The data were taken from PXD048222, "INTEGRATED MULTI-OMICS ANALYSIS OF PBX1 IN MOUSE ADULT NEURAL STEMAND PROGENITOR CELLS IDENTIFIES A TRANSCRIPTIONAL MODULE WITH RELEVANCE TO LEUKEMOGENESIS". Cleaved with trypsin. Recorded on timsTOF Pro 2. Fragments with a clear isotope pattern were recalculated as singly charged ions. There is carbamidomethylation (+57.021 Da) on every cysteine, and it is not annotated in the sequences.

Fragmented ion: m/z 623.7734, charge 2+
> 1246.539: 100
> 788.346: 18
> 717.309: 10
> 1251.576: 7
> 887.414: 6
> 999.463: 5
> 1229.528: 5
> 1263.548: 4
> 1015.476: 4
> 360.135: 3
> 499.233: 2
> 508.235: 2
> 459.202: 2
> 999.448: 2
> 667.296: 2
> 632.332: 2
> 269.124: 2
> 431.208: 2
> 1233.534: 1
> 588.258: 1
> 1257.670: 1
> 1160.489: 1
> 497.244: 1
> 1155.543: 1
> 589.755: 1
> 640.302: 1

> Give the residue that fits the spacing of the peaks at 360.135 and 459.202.
A residue mass of 99.068, that of valine (V), matches the observed gap of 99.067.

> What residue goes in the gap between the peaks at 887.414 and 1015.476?
The residue matching the gap of 128.062 is glutamine (Q), residue mass 128.059.

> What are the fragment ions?
y6+ at 717.31; y7+ +A at 788.35; y8+ +V at 887.41; y9+ +Q at 1015.48; y9++ at 508.24; y10++ +C at 588.26; b3+ +ACQ at 360.14; b4+ +V at 459.20; b6+ +AH at 667.30; y9-H2O++ at 499.23; a4+ at 431.21; p+ at 1246.54

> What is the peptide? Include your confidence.
ACQVAHCASSR
ID confidence: very high, 99%

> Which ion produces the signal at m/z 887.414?
For m/z 887.414, the assignment is y8+: the last 8 residues (VAHCASSR), charge 1+.